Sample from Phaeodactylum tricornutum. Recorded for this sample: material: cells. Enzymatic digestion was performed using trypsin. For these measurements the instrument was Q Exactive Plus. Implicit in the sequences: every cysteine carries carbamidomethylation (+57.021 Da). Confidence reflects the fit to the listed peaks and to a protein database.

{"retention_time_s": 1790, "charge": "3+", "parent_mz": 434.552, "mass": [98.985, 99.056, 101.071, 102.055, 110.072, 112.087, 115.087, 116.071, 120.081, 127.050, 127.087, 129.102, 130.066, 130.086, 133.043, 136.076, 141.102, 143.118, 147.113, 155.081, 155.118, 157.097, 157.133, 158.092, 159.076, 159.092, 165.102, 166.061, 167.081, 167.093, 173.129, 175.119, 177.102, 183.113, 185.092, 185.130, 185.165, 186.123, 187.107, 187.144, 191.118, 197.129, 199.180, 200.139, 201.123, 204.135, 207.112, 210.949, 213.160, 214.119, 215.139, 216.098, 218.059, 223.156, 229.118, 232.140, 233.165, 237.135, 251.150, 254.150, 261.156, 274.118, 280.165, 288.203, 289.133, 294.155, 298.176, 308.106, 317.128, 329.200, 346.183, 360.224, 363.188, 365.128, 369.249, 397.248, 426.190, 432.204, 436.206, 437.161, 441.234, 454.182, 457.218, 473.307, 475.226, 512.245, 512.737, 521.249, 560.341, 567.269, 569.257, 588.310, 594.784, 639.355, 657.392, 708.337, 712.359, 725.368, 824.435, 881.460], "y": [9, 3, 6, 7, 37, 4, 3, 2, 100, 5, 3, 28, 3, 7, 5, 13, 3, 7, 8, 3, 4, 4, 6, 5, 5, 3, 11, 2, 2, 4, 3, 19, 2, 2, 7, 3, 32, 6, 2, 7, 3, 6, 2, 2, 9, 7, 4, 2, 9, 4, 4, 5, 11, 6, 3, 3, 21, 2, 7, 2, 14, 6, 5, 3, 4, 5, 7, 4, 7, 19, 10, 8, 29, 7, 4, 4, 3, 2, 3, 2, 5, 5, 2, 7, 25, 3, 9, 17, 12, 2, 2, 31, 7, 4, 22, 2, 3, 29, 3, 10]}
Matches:
1. LFCGVHIENGR - 99%
Modified residues: only the fixed ones; Cleavages seen: 10 of 10; Protein: assimilatory sulfite reductase (ferredoxin) (PHATRDRAFT_24374, B7FRM6); Species: Phaeodactylum tricornutum; Observed mass: 1300.634 Da
Peak annotations: [(102.055, "immonium E"), (110.072, "immonium H"), (112.087, "immonium R-NH3"), (120.081, "immonium F"), (129.102, "internal-GV-CO"), (133.043, "immonium C(cam)"), (157.097, "internal-GV"), (158.092, "y1-NH3"), (175.119, "y1"), (218.059, "internal-CG"), (223.156, "internal-HI-CO"), (232.140, "y2"), (233.165, "a2"), (237.135, "internal-VH"), (251.150, "internal-HI"), (261.156, "b2"), (294.155, "internal-GVH"), (308.106, "internal-FC"), (317.128, "internal-CGV"), (346.183, "y3"), (363.188, "y6++"), (365.128, "internal-FCG"), (441.234, "y8++"), (457.218, "y4-H2O"), (475.226, "y4"), (512.245, "y9-H2O++"), (512.737, "y9-NH3++"), (521.249, "y9++"), (588.310, "y5"), (594.784, "y10++"), (708.337, "y6-NH3"), (725.368, "y6"), (824.435, "y7"), (881.460, "y8")]